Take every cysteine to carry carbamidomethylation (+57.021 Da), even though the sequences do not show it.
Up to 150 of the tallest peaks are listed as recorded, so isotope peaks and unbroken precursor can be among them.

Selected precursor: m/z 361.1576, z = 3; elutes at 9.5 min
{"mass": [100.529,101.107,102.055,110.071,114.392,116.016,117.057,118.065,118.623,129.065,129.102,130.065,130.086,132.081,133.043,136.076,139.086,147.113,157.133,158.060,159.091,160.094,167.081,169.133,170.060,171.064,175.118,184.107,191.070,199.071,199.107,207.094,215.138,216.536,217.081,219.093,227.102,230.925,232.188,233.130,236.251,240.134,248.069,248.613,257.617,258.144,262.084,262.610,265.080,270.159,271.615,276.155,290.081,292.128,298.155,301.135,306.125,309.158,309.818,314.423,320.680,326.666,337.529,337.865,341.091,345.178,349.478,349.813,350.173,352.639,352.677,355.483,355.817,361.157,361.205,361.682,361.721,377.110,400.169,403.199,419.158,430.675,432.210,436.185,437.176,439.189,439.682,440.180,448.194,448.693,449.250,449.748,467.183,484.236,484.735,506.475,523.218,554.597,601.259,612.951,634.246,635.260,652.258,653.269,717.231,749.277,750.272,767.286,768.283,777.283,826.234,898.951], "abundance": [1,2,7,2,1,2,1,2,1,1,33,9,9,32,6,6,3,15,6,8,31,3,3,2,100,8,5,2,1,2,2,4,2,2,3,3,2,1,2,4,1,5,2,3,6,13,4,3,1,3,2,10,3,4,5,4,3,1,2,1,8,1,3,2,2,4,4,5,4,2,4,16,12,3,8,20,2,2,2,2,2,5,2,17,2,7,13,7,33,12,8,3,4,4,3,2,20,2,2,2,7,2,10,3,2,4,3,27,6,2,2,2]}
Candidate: WKDESCEK, probability 0.99
Modifications: only the fixed ones; Calculated monoisotopic mass: 1080.4546 Da; Precursor mass error: -3.4 ppm; Bond coverage: 7 of 7; Source protein: Lithostathine-1-beta (REG1B, P48304); Protein positions: 149-156
Ions assigned:
y7^2+	448.19
y1-H2O	129.10
imm W	159.09
y6	767.29
y4	523.22
y3	436.19
p-NH3^3+	355.48
y1	147.11
y7-NH3^2+	439.68
y2-H2O	258.14
p-NH3^3+ iso1	355.82
y7^2+ iso1	448.69
y5	652.26
y2	276.16
y1-NH3	130.09
imm E	102.06
y7-NH3^2+ iso1	440.18
y7-H2O^2+	439.19
y5-H2O	634.25
imm C(cam)	133.04
y6 iso1	768.28
b2-NH3	298.16
b3-NH3^2+	207.09
y6-H2O	749.28
p^3+	361.16
imm W iso1	160.09
y3-NH3	419.16
imm K	101.11
b4-NH3^2+	271.62
internal-ESC	377.11

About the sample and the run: Organism of origin: Homo sapiens. Digestion enzyme: trypsin. The fragments were produced by HCD.